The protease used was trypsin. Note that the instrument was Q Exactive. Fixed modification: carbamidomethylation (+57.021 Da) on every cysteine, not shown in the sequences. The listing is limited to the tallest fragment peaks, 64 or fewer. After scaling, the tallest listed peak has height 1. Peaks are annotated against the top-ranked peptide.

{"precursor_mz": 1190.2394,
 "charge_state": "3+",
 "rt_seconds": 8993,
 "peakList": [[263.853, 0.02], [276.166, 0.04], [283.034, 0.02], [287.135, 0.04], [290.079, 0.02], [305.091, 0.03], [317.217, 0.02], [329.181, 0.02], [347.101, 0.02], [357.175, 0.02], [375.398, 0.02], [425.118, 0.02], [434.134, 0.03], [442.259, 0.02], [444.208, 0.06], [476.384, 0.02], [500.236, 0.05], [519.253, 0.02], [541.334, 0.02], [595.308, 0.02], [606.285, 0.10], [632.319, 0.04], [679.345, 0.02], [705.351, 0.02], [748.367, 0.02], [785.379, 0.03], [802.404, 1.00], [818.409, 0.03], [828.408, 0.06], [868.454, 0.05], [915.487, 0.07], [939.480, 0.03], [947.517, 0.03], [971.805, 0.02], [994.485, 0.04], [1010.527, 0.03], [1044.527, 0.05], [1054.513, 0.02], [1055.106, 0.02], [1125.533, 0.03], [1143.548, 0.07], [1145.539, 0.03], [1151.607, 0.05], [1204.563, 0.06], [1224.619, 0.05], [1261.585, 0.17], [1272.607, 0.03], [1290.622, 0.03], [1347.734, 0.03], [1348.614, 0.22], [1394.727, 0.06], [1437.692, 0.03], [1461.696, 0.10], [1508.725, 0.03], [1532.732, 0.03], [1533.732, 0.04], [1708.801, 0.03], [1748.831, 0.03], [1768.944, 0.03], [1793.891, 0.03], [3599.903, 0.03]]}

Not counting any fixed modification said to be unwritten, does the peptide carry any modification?
Nope.

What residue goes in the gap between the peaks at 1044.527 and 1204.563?
Gap 160.036: cysteine (C) with carbamidomethylation, residue mass 160.031.

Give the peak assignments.
ion	m/z
y(2)	276.166
int(SQA)	287.135
int(CE)	290.079
int(SGC)	305.091
b(3)	329.181
int(GCE)	347.101
int(QLD)	357.175
int(SGCE)	434.134
b(4)	444.208
int(PTSVD)	500.236
y(4)	519.253
y(5)	606.285
y(6)	705.351
y(7)-NH3	785.379
y(7)	802.404
b(8)	828.408
y(8)	915.487
y(9)	1044.527
b(11)-H2O	1125.533
b(11)	1143.548
y(10)	1204.563
y(11)	1261.585
b(12)-H2O	1272.607
b(12)	1290.622
y(12)	1348.614
b(13)	1437.692
y(13)	1461.696
b(14)	1508.725
y(14)	1532.732
y(14) M+1	1533.732
b(16)	1708.801

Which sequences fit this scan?
SQLDPTSVDSLFFAAEISQAISGCEIPVSNETR
Certainty: 99%
Other possibilities: n/a

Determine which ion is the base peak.
m/z 802.404: y(7), the last 7 residues (PVSNETR), charge 1+.